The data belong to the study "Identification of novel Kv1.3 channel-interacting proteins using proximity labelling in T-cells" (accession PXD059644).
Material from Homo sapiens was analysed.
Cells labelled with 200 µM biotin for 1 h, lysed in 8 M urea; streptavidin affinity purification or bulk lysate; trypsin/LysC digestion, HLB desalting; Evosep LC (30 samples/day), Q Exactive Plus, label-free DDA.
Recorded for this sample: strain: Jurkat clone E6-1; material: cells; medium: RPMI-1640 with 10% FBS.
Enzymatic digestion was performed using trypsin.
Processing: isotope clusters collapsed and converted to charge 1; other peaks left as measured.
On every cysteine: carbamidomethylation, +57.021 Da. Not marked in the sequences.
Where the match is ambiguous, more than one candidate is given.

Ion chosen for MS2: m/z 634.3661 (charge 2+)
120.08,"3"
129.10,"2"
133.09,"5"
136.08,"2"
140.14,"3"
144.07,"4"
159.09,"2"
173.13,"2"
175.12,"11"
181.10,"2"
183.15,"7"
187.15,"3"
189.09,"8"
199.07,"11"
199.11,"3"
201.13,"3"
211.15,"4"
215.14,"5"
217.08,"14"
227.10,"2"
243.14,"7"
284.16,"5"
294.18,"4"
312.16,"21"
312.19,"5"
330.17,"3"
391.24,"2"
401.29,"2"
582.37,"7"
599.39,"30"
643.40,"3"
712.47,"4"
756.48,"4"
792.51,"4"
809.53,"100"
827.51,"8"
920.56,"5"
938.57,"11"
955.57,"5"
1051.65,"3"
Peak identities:
y(1) +R 175.12
y(3) +IL 401.29
y(5) +PT 599.39
y(6) +L 712.47
y(7) +P 809.53
y(8) +E 938.57
y(9) +L 1051.65
b(2) +DT 217.08
b(3) +L 330.17
y(5)-17 582.37
y(7)-17 792.51
y(8)-18 920.56
b(2)-18 199.07
b(3)-18 312.16
a(2) 189.09
internal PT-18 181.10
internal PL-28 183.15
internal TL-28 187.15
internal PT 199.11
internal PL 211.15
internal TL 215.14
internal EP 227.10
internal LE 243.14
internal LPT-18 294.18
internal LPT 312.19
Proposed sequence: DTLEPLPTILR (prob. 99%)
Share of listed intensity explained: 84% | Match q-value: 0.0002 | Source protein: RAS protein activator like-3 (RASAL3, Q86YV0) | Neutral mass: 1266.718 Da